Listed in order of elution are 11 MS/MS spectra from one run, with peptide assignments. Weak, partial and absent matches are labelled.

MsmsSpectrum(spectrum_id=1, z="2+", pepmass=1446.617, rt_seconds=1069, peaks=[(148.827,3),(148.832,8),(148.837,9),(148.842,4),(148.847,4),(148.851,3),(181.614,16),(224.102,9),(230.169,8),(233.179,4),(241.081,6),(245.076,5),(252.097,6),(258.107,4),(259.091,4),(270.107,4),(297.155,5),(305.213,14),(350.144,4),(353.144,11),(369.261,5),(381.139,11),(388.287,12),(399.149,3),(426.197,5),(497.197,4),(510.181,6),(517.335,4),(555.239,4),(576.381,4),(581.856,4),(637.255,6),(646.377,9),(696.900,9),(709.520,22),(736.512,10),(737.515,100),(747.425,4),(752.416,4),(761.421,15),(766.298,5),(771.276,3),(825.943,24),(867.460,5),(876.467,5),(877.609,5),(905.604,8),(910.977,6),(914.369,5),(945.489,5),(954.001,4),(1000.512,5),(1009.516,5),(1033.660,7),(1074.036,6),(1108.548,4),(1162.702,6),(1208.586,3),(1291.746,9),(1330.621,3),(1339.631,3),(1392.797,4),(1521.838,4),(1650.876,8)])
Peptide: [TMTpro]-K[TMTpro]PAQEETEETS[Phospho]SQES[Phospho]AEED (40%); alternatively [TMTpro]-K[TMTpro]PAQEETEET[Phospho]SSQES[Phospho]AEED (20%); alternatively [TMTpro]-K[TMTpro]PAQEETEETS[Phospho]S[Phospho]QESAEED (20%); alternatively [TMTpro]-K[TMTpro]PAQEETEET[Phospho]SS[Phospho]QESAEED (10%)
These differ only in where the modification sits.
Protein's organism: Homo sapiens
Fragment matches, taking the likeliest candidate: EE-H2O internal = 241.081, y2-H2O = 245.076, QE internal = 258.107, EE internal = 259.091, PAQ internal = 297.155, cleaved tag = 305.213, PAQE internal = 426.197, PAQEE internal = 555.239, a1 = 709.520, b1 = 737.515, b9²⁺ = 825.943, b10-H2O²⁺ = 867.460, b10²⁺ = 876.467, a3 = 877.609, b3 = 905.604, b11-H3PO4²⁺ = 910.977, b4 = 1033.660, b5 = 1162.702, b6 = 1291.746, b7 = 1392.797, b8 = 1521.838, b9 = 1650.876

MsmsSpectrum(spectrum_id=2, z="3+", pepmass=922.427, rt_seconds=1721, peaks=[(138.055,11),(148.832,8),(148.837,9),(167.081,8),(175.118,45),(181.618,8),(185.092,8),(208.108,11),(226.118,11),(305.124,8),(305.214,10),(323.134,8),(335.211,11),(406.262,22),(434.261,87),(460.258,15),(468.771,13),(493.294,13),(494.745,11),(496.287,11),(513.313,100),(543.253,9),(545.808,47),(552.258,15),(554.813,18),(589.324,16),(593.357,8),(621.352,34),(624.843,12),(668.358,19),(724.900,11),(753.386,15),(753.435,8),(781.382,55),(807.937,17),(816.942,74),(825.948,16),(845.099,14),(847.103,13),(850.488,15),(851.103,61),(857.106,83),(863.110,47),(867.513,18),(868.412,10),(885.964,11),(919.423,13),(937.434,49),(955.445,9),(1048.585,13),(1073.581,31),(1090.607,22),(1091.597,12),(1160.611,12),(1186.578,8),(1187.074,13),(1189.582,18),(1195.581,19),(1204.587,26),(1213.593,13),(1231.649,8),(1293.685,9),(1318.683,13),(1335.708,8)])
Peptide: [TMTpro]-TSQC[Carbamidomethyl]SS[Phospho]PSLSASPGS[Phospho]PTRPQIR (75%); alternatively [TMTpro]-TSQC[Carbamidomethyl]SS[Phospho]PSLSAS[Phospho]PGSPTRPQIR (20%); alternatively [TMTpro]-TSQC[Carbamidomethyl]SSPS[Phospho]LSASPGS[Phospho]PTRPQIR (5%)
These differ only in where the modification sits.
Protein's organism: Homo sapiens
Fragment matches, taking the likeliest candidate: PS-H2O internal = 167.081, y1 = 175.118, PS internal = 185.092, PQ internal = 226.118, cleaved tag = 305.214, y5²⁺ = 335.211, b1 = 406.262, y7²⁺ = 434.261, y8-H3PO4²⁺ = 468.771, b2 = 493.294, y4-NH3 = 496.287, y4 = 513.313, y10-H3PO4²⁺ = 545.808, y11-H3PO4²⁺ = 589.324, a3 = 593.357, b3 = 621.352, y12-H3PO4²⁺ = 624.843, y13-H3PO4²⁺ = 668.358, y14-H3PO4²⁺ = 724.900, a4 = 753.386, y6-NH3 = 753.435, b4 = 781.382, y16-H3PO4²⁺ = 816.942, y7-NH3 = 850.488, y7 = 867.513, b5 = 868.412, b6-H3PO4 = 937.434, y10-H3PO4 = 1090.607, y13-H3PO4 = 1335.708

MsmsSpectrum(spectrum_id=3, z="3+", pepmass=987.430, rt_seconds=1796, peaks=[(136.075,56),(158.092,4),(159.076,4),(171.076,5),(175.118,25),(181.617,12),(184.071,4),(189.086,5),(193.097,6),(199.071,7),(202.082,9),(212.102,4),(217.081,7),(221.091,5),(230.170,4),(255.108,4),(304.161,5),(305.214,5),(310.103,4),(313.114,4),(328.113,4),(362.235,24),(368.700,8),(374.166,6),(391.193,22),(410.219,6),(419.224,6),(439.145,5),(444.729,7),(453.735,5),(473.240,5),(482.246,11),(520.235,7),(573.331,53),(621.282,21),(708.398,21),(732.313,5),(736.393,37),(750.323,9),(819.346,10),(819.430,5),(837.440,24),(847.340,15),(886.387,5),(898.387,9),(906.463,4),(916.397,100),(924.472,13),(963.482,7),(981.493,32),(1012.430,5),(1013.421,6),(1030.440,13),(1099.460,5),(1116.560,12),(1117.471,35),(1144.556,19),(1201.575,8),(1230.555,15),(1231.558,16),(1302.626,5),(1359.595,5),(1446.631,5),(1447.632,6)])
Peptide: [TMTpro]-GPNYTSGYGTNSELSNPS[Phospho]ETESER (99%)
Intensity explained: 84%; Protein's organism: Homo sapiens
Fragment matches: Imm-Y = 136.075, y1-NH3 = 158.092, GT internal = 159.076, TS-H2O internal = 171.076, y1 = 175.118, NS-H2O internal = 184.071, TS internal = 189.086, GY-CO internal = 193.097, SE-H2O internal = 199.071, NS internal = 202.082, PN internal = 212.102, SE internal = 217.081, GY internal = 221.091, y2 = 304.161, cleaved tag = 305.214, b1 = 362.235, y3-NH3 = 374.166, y3 = 391.193, y4 = 520.235, b3 = 573.331, y5 = 621.282, a4 = 708.398, y6-H2O = 732.313, b4 = 736.393, y6 = 750.323, y7-H3PO4 = 819.346, b5-H2O = 819.430, b5 = 837.440, b6-H2O = 906.463, y8-H3PO4 = 916.397, b6 = 924.472, b7-H2O = 963.482, b7 = 981.493, y9-H3PO4 = 1030.440, a8 = 1116.560, y10-H3PO4 = 1117.471, b8 = 1144.556, b9 = 1201.575, y11-H3PO4 = 1230.555, y11-H3PO4 isotope = 1231.558, b10 = 1302.626, y12-H3PO4 = 1359.595, y13-H3PO4 = 1446.631, y13-H3PO4 isotope = 1447.632

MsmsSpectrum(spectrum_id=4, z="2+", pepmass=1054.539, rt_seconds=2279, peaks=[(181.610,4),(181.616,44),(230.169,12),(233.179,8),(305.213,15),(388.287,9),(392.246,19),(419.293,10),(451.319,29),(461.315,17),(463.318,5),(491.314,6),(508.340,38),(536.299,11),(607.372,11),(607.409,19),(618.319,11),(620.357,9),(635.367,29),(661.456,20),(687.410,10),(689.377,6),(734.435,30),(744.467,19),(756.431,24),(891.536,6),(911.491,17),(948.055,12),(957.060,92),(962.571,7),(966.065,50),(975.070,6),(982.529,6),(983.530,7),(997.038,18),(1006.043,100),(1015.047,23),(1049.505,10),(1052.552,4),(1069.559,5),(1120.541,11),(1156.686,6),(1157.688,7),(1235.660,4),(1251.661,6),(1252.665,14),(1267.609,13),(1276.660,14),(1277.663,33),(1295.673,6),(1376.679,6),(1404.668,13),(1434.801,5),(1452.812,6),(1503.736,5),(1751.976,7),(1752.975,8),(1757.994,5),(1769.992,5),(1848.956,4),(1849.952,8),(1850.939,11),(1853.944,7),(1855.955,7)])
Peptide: [TMTpro]-SSGVVPQS[Phospho]APPVPTASSR (90%)
Intensity explained: 17%; Protein's organism: Homo sapiens
Fragment matches: cleaved tag = 305.213, b1 = 392.246, b3 = 536.299, a4 = 607.372, y6 = 618.319, b4 = 635.367, b5 = 734.435, y9 = 911.491, y10 = 982.529, y10 isotope = 983.530, y13-H3PO4 = 1276.660

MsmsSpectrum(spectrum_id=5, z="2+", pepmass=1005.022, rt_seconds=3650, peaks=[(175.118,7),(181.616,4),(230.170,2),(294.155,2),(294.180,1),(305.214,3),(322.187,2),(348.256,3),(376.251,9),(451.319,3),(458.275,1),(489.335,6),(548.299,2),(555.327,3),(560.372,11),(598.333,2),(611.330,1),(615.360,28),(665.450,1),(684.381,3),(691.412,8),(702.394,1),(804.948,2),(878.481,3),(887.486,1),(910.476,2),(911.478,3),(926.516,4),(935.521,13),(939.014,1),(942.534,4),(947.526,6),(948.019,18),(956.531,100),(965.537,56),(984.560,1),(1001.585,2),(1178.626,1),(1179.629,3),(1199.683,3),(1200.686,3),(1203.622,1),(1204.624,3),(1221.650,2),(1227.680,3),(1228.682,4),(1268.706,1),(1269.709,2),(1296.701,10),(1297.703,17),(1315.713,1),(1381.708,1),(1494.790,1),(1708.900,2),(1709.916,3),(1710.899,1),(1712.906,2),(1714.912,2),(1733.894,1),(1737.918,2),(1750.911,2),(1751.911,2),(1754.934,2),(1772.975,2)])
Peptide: [TMTpro]-ALAMPGRPES[Phospho]PPVFR (99%)
Intensity explained: 28%; Protein's organism: Homo sapiens
Fragment matches: y1 = 175.118, PPV internal = 294.180, cleaved tag = 305.214, y2 = 322.187, a1 = 348.256, b1 = 376.251, b2 = 489.335, b3 = 560.372, y5-NH3 = 598.333, y5 = 615.360, y6-H3PO4 = 684.381, b4 = 691.412, y8-H3PO4 = 910.476, b7-NH3 = 984.560, b7 = 1001.585, a9 = 1199.683, a9 isotope = 1200.686, b9 = 1227.680, b9 isotope = 1228.682, b10-H3PO4 = 1296.701

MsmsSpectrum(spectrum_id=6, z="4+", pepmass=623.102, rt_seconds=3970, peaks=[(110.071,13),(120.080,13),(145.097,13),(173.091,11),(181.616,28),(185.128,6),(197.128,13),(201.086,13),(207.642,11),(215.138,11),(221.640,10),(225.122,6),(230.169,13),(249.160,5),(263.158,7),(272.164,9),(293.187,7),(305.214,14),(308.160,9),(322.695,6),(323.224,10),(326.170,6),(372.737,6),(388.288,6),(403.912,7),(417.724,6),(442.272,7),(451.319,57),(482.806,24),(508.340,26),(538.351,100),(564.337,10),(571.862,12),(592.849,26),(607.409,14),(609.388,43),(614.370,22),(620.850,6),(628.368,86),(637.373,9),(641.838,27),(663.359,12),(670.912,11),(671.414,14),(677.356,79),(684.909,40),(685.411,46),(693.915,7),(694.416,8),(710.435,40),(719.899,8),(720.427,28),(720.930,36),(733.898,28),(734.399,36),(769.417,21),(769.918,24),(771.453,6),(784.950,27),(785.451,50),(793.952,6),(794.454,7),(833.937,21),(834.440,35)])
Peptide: [TMTpro]-K[TMTpro]TGS[Phospho]YGALAEITASK[TMTpro] (75%); alternatively [TMTpro]-K[TMTpro]T[Phospho]GSYGALAEITASK[TMTpro] (20%)
These differ only in where the modification sits.
Protein's organism: Homo sapiens
Fragment matches, taking the likeliest candidate: TA-CO internal = 145.097, TA internal = 173.091, AL internal = 185.128, IT-H2O internal = 197.128, AE internal = 201.086, IT internal = 215.138, cleaved tag = 305.214, y1 = 451.319, b4-H3PO4²⁺ = 482.806, y2 = 538.351, b5-H3PO4²⁺ = 564.337, b6-H3PO4²⁺ = 592.849, y3 = 609.388, b7-H3PO4²⁺ = 628.368, b6²⁺ = 641.838, b7²⁺ = 677.356, b8-H3PO4²⁺ = 684.909, b8-H3PO4²⁺ isotope = 685.411, y4 = 710.435, b9-H3PO4²⁺ = 720.427, b9-H3PO4²⁺ isotope = 720.930, b8²⁺ = 733.898, b8²⁺ isotope = 734.399, b9²⁺ = 769.417, b9²⁺ isotope = 769.918, b10-H3PO4²⁺ = 784.950, b10-H3PO4²⁺ isotope = 785.451, b10²⁺ = 833.937, b10²⁺ isotope = 834.440

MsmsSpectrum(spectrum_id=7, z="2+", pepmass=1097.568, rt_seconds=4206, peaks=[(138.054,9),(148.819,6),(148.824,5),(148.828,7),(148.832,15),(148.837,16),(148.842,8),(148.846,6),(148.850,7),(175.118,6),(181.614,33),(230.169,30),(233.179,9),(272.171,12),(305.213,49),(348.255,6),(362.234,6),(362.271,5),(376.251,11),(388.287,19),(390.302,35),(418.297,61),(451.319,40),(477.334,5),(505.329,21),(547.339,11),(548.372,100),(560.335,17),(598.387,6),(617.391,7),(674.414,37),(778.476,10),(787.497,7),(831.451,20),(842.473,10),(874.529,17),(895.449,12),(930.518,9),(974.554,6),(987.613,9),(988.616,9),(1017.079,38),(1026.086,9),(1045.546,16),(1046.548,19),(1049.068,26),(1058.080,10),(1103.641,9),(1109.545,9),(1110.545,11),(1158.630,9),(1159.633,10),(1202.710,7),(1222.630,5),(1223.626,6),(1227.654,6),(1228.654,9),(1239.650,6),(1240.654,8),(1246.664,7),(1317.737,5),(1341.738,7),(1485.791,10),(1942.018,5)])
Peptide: [TMTpro]-ISM[Oxidation]QDVDLSLGS[Phospho]PK[TMTpro] (99%)
Intensity explained: 55%; Protein's organism: Homo sapiens
Fragment matches: cleaved tag = 305.213, a1 = 390.302, b1 = 418.297, y1 = 451.319, a2 = 477.334, b2 = 505.329, y2 = 548.372, y3-H3PO4 = 617.391, y4-H3PO4 = 674.414, y5-H3PO4 = 787.497, b5-CH4SO = 831.451, y6-H3PO4 = 874.529, b5 = 895.449, b6-CH4SO = 930.518, y7-H3PO4 = 987.613, y7-H3PO4 isotope = 988.616, b7-CH4SO = 1045.546, b7-CH4SO isotope = 1046.548, b7 = 1109.545, b7 isotope = 1110.545, b8-CH4SO = 1158.630, b8-CH4SO isotope = 1159.633, b8 = 1222.630, b8 isotope = 1223.626

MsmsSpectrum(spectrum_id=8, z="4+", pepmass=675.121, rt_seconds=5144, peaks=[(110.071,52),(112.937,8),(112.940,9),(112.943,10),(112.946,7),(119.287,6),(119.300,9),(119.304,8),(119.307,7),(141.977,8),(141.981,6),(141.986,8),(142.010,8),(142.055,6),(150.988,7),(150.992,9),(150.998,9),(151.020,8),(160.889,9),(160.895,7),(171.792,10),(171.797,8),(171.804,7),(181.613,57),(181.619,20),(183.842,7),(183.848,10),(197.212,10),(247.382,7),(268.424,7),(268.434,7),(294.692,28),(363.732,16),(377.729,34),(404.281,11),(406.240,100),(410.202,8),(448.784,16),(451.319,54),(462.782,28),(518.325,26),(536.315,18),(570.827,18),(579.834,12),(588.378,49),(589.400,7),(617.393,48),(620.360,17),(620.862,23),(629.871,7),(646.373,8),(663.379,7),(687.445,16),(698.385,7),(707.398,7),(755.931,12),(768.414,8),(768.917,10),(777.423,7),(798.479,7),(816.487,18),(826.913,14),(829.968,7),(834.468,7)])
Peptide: [TMTpro]-VNVHGIFS[Phospho]VSSASLVEVHK[TMTpro] (90%)
Intensity explained: 56%; Protein's organism: Homo sapiens
Fragment matches: Imm-H = 110.071, y2²⁺ = 294.692, b4²⁺ = 377.729, b1 = 404.281, b5²⁺ = 406.240, y1 = 451.319, b6²⁺ = 462.782, b2 = 518.325, b7²⁺ = 536.315, b8-H3PO4²⁺ = 570.827, y2 = 588.378, a3 = 589.400, b3 = 617.393, b9-H3PO4²⁺ = 620.360, b9-H3PO4²⁺ isotope = 620.862, y3 = 687.445, b11-H3PO4²⁺ = 707.398, y4-H2O = 798.479, y4 = 816.487

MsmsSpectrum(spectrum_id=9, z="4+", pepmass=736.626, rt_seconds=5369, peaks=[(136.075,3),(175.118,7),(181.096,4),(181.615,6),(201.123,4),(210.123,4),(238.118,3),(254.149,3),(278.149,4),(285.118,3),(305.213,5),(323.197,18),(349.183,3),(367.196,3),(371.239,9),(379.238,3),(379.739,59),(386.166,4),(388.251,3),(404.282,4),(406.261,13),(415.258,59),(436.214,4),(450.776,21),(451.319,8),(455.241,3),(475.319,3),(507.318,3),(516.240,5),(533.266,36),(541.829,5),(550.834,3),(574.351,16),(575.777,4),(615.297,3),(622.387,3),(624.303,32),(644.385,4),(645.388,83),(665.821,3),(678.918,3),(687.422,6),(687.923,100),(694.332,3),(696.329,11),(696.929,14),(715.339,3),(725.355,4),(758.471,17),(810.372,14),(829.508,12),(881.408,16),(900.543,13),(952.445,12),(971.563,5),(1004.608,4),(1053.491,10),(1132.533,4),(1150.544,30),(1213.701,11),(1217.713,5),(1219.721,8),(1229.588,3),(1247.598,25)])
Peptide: [TMTpro]-TPAALAALSLTGSGT[Phospho]PPTAANYPSSSR (90%)
Intensity explained: 50%; Protein's organism: Homo sapiens
Fragment matches: Imm-Y = 136.075, y1 = 175.118, LS internal = 201.123, cleaved tag = 305.213, y3 = 349.183, PPTA internal = 367.196, b1 = 406.261, y4 = 436.214, a2 = 475.319, y5-NH3 = 516.240, y5 = 533.266, b3 = 574.351, y11²⁺ = 575.777, y12-H2O²⁺ = 615.297, y12²⁺ = 624.303, b4 = 645.388, y13-H3PO4²⁺ = 665.821, y14-H3PO4²⁺ = 694.332, y6 = 696.329, b5 = 758.471, y7 = 810.372, b6 = 829.508, y8 = 881.408, b7 = 900.543, y9 = 952.445, y10 = 1053.491, y11-H2O = 1132.533, y11 = 1150.544, y12-H2O = 1229.588, y12 = 1247.598

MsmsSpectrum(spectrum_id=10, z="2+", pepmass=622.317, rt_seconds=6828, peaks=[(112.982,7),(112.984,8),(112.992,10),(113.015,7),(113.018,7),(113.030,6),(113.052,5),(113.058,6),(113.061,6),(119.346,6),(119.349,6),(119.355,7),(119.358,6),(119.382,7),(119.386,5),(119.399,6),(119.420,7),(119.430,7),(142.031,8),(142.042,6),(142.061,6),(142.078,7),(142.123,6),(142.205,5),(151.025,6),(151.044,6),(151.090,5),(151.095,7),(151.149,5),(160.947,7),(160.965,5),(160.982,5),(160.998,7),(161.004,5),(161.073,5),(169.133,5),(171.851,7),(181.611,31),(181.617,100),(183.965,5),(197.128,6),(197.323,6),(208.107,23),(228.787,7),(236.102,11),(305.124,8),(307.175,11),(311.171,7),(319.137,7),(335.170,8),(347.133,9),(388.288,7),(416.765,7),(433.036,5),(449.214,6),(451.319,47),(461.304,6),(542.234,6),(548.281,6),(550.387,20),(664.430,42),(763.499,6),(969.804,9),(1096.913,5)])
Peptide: [Acetyl]-SSS[Phospho]PVNVK[TMTpro] (75%); alternatively [Acetyl]-SS[Phospho]SPVNVK[TMTpro] (15%); alternatively [Acetyl]-S[Phospho]SSPVNVK[TMTpro] (5%)
These differ only in where the modification sits.
Protein's organism: Homo sapiens
Fragment matches, taking the likeliest candidate: y1 = 451.319, y2 = 550.387, y3 = 664.430, y4 = 763.499

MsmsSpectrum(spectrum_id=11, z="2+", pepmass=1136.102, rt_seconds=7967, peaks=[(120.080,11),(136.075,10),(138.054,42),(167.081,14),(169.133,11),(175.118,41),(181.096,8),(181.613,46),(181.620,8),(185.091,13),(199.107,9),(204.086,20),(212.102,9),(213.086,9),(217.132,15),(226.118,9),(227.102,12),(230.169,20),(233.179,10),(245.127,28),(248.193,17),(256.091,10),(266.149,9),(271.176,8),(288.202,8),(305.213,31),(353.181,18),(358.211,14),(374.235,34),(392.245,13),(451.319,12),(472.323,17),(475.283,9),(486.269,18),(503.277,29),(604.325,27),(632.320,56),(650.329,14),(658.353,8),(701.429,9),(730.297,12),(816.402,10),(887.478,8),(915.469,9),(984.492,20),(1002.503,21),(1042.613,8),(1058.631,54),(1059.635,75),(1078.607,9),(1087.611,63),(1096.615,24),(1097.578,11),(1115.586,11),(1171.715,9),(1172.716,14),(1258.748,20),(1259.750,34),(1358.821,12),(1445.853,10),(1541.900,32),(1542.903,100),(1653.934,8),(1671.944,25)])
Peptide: [TMTpro]-S[Phospho]EEPSVSIPFLQTALLR (99%)
Intensity explained: 33%; Protein's organism: Homo sapiens
Fragment matches: Imm-F = 120.080, y1 = 175.118, y2-NH3 = 271.176, y2 = 288.202, cleaved tag = 305.213, IPF internal = 358.211, y4 = 472.323, PFLQ internal = 486.269, b2-H3PO4 = 503.277, b3-H3PO4 = 632.320, PFLQTA internal = 658.353, y6 = 701.429, b3 = 730.297, b5-H3PO4 = 816.402, b6-H3PO4 = 915.469, b7-H3PO4 = 1002.503, y9 = 1058.631, b8-H3PO4 = 1115.586, y10 = 1171.715, y11 = 1258.748, y14 = 1541.900

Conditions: Sample: Homo sapiens. The study asks how inhibition of Aurora kinase B with barasertib changes protein phosphorylation in wild-type and Cdh1 mutant RPE1 cells. Conditions were multiplexed with TMT16 labelling, and phosphopeptides were enriched and analysed; both runs hold the pooled labelled mix. The sample: strain: RPE1; material: cells; tmt mix: wild type and Cdh1 mutant, barasertib and untreated. Enzyme: trypsin. Which instrument and fragmentation? Orbitrap Eclipse and HCD.